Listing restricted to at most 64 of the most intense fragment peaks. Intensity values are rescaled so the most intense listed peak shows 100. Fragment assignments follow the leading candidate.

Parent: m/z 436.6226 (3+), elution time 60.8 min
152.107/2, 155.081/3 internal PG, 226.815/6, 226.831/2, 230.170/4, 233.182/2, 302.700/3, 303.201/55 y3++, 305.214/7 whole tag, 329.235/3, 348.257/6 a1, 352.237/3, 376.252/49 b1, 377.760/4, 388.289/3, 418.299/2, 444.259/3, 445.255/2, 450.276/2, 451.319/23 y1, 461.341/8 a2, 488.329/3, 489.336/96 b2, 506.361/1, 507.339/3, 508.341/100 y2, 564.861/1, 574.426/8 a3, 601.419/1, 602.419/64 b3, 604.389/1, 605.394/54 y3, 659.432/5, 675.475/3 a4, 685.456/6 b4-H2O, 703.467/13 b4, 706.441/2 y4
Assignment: [TMTpro]-ALLTPGK[TMTpro]
Chance of being right: 0.50
Alternative assignments: [TMTpro]-AILTPGK[TMTpro], 0.50
The sequence fits with Ile and with Leu.

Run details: Digestion: trypsin. Source instrument: Orbitrap Fusion Lumos.